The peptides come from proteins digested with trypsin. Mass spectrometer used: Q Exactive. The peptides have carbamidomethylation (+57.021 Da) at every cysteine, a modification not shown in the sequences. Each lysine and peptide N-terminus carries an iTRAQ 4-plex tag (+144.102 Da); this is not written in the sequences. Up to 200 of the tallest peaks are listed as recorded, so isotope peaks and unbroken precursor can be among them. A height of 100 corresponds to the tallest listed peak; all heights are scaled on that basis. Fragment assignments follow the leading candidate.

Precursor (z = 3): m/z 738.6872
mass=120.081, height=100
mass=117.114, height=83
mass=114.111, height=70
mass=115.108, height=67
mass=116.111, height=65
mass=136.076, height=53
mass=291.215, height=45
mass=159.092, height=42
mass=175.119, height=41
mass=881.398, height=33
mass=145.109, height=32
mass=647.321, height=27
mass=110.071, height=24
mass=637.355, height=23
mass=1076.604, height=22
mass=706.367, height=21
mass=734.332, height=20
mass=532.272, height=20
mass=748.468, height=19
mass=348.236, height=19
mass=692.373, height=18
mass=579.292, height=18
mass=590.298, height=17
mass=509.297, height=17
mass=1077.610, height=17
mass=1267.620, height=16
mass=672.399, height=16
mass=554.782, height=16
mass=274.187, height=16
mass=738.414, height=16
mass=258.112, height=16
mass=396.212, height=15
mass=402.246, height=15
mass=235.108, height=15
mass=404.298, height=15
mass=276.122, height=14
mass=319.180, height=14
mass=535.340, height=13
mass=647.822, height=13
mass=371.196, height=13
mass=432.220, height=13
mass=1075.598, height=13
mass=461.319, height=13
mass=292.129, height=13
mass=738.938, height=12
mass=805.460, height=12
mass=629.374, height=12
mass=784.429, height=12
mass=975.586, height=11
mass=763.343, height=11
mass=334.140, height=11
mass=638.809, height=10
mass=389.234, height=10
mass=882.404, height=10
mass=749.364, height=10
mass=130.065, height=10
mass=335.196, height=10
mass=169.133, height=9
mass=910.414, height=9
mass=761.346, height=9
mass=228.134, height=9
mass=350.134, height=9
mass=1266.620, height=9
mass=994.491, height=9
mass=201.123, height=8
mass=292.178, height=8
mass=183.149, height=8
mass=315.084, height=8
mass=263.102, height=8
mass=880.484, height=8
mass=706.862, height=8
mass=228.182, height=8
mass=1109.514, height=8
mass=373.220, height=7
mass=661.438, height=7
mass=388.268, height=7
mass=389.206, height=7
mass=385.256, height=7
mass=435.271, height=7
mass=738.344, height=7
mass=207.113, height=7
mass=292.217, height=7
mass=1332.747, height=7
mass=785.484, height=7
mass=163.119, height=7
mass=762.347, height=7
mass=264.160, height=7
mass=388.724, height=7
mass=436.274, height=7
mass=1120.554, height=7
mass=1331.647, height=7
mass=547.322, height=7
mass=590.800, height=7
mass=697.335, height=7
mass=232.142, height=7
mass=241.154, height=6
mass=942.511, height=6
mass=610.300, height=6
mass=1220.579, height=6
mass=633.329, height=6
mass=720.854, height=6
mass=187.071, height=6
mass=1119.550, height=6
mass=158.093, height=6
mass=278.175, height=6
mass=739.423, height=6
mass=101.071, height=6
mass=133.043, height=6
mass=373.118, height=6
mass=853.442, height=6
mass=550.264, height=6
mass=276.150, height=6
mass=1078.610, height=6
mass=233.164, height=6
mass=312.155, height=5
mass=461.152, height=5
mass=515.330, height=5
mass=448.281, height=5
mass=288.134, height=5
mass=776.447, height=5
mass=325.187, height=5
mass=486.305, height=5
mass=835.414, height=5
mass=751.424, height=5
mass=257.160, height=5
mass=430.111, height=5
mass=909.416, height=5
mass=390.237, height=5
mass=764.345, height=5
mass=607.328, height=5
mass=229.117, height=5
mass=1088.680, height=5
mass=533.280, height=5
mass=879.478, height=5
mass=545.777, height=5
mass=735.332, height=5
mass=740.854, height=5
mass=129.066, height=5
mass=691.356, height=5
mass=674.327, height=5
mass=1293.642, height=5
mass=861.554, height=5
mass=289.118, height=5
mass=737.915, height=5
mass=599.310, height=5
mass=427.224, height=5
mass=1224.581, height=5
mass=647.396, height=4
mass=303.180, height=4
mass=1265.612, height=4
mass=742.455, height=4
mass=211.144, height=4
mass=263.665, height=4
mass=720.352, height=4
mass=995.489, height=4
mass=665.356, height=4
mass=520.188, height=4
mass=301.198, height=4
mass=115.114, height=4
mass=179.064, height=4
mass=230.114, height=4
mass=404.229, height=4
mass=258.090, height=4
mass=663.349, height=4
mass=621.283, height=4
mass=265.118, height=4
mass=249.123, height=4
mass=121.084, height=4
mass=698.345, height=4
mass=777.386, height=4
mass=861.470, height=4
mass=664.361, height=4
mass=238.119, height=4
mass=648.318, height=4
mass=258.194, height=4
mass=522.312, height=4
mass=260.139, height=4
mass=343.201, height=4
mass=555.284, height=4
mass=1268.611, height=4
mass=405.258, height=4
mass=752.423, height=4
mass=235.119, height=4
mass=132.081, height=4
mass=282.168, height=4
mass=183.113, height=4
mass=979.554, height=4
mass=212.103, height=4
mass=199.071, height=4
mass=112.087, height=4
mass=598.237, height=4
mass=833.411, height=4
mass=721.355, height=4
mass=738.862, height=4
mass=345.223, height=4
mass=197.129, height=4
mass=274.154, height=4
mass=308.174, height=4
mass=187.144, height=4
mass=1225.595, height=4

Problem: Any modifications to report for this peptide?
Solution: No modification to report.

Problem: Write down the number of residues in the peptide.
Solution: The peptide is 17 residues long.

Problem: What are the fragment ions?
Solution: 120.081 imm(F) | 117.114 reporter | 114.111 reporter | 115.108 reporter | 116.111 reporter | 175.119 y1 | 881.398 y7 | 145.109 whole tag | 110.071 imm(H) | 637.355 b4 | 734.332 y6 | 532.272 y4 | 509.297 b3 | 274.187 y2 | 396.212 b2 | 319.180 b4++ | 784.429 b5 | 882.404 y7 isotope | 350.134 int(SFD) | 994.491 y8 | 1109.514 y9 | 1220.579 b9 | 158.093 y1-NH3 | 101.071 imm(Q) | 853.442 b6-H2O | 461.152 int(SDEE) | 257.160 y2-NH3 | 533.280 y4 isotope | 735.332 y6 isotope | 427.224 b6-H2O++ | 995.489 y8 isotope | 115.114 reporter | 121.084 imm(F) isotope | 282.168 b1 | 112.087 imm(R-NH3)

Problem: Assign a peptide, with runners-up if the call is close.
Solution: HNIQFSSFDIFSDEEVR
Confidence in the match: 0.99